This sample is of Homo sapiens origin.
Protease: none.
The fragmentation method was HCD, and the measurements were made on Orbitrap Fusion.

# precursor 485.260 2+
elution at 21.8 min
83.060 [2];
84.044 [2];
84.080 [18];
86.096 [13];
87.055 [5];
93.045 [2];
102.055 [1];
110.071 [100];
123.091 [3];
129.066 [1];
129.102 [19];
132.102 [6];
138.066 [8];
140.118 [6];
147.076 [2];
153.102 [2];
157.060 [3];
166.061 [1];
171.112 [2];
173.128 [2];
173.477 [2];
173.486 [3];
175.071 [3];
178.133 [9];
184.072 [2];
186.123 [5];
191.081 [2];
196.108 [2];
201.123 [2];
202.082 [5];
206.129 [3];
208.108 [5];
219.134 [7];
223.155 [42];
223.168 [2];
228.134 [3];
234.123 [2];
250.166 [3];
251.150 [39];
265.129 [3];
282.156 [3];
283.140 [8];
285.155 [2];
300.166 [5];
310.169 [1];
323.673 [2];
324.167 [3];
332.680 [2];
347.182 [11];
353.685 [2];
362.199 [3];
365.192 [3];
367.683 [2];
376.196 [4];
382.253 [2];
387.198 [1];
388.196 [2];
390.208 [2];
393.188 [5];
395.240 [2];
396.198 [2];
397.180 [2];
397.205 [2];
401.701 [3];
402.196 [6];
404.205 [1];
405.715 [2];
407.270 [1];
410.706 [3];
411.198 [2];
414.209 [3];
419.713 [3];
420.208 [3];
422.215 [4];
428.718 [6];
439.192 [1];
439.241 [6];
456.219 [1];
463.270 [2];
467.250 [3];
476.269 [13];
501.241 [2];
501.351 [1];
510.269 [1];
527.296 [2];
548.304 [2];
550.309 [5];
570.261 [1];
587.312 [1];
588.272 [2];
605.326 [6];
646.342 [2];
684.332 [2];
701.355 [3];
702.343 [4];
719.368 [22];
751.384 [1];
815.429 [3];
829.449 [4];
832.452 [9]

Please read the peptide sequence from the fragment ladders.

Precursor record: m/z 485.260 | charge 2+ | neutral mass 968.505 Da.

y-ion ladder, read starting at the C-terminus, from H2O plus a proton (19.018):
y1 132.102: +113.084 = L/I
y2 219.134: +87.032 = S
y4 420.208: +201.074 = possibly N + S
y5 548.304: +128.096 = K
y6 605.326: +57.022 = G
y7 719.368: +114.042 = N
y8 832.452: +113.084 = L/I
Final y -> MH+: 137.06 = H

b ions, from the N-terminus, starting at a proton (1.007):
b2 251.150: +250.143 = possibly H + L/I
b3 365.192: +114.042 = N
b4 422.215: +57.023 = G
b5 550.309: +128.094 = K
b7 751.384: +201.075 = possibly N + S
From the final b ion to the full peptide (MH+, water subtracted): 200.12 = possibly L/I + S, or T + V

Putting the steps together: HLNGK{201.075}SL. This is not a full sequence. I and L are not distinguished.

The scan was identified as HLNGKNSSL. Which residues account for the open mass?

201.075 Da is NS, whose residues add up to 201.075.
Total: 968.504 Da calculated, 968.505 Da from the precursor.

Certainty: 0.99
Fragment matches:
132.102,y1
219.134,y2
420.208,y4
548.304,y5
605.326,y6
719.368,y7
832.452,y8
251.150,b2
365.192,b3
422.215,b4
550.309,b5
332.680,b6^2+
751.384,b7
376.196,b7^2+
419.713,b8^2+
201.123,y2-H2O
402.196,y4-H2O
587.312,y6-H2O
701.355,y7-H2O
702.343,y7-NH3
815.429,y8-NH3
347.182,b3-H2O
404.205,b4-H2O
646.342,b6-H2O
323.673,b6-H2O^2+
324.167,b6-NH3^2+
367.683,b7-NH3^2+
410.706,b8-H2O^2+
411.198,b8-NH3^2+
223.155,a2
147.076,internal SS-CO
157.060,internal SS-H2O
175.071,internal SS
184.072,internal NS-H2O
186.123,internal GK
202.082,internal NS
228.134,internal LN
285.155,internal LNG
300.166,internal NGK
387.198,internal GKNS
414.209,internal NGKN
84.080,imm(K-NH3)
86.096,imm(L/I)
87.055,imm(N)
110.071,imm(H)